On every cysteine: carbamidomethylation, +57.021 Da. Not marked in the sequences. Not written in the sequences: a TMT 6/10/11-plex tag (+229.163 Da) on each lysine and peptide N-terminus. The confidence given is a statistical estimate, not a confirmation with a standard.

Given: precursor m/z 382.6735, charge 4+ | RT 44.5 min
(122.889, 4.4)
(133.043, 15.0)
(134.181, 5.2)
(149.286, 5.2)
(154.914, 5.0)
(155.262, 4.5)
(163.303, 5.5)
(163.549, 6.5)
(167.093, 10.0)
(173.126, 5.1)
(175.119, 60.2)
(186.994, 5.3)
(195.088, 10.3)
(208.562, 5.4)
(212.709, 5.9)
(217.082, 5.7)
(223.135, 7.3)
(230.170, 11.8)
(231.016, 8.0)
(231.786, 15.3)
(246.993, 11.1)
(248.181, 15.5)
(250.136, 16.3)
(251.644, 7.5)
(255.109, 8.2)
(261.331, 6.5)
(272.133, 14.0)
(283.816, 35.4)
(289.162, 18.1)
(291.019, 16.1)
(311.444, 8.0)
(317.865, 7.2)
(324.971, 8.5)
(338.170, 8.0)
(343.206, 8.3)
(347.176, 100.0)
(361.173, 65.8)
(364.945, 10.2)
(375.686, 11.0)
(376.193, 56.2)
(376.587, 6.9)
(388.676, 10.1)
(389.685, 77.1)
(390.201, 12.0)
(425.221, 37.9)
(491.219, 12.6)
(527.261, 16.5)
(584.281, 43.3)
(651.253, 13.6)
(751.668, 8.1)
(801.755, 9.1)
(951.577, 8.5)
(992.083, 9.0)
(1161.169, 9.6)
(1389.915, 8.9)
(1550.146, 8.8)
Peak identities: 175.119 -> y1 +R, 289.162 -> y2 +N, 376.193 -> y3 +S, 491.219 -> y4 +D, 651.253 -> y5 +C, 390.201 -> b1 +C, 527.261 -> b2 +H, 584.281 -> b3 +G, 361.173 -> b4²⁺ +H, 389.685 -> b5²⁺ +G, 272.133 -> y2-NH3, 167.093 -> int HG-CO, 195.088 -> int HG, 133.043 -> Imm-C(cam), 230.170 -> tag ion
Proposed sequence: CHGHGVCDSNR, probability 99%
Chemical formula: C56[13C]4H95N22[15N]O20S2 | Calculated monoisotopic mass: 1526.6670 Da | Precursor mass error: -1.4 ppm | Intensity explained: 47% | Bonds covered: 10 of 10 | Protein: Disintegrin and metalloproteinase domain-containing protein 15 (ADAM15, Q13444) | Observed mass: 1526.665 Da | Residues the ladder does not order: none

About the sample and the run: Species of origin: Homo sapiens. Experimental condition: material: lung tissue; clinical group: never-smoker lung adenocarcinoma without EGFR or ALK alteration; extract: tryptic peptides, high-pH reversed-phase fraction, global proteome; fraction: 10. Proteins were subjected to digestion with trypsin. Instrument used: Q Exactive. Fragmentation used: HCD.